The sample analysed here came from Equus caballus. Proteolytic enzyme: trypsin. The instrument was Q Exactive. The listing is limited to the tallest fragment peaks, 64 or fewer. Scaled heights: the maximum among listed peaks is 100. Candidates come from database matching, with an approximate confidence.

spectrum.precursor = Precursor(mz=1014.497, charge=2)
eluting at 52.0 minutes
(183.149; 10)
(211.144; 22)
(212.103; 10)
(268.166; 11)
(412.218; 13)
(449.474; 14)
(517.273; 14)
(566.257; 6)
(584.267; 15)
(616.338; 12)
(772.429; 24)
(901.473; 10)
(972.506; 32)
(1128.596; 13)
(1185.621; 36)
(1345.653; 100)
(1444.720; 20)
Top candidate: GDSGGPLVC[+57.0215]GGVAEGVVTSGPR (confidence 90%)
Elemental formula: C83H138N26O31S
Explained intensity: 93%
Bond coverage: 9 of 21
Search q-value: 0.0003
Protein: Complement factor D (A0A3Q2LBP6)
Protein positions: 367-388
Protein's organism: Equus caballus
Observed mass: 2026.979 Da
Ions assigned:
183.149 → internal-PL-CO
211.144 → internal-PL
212.103 → internal-GGP
268.166 → internal-GPL
517.273 → y5
566.257 → b7-H2O
584.267 → b7
616.338 → y6
772.429 → y8
901.473 → y9
972.506 → y10
1128.596 → y12
1185.621 → y13
1345.653 → y14
1444.720 → y15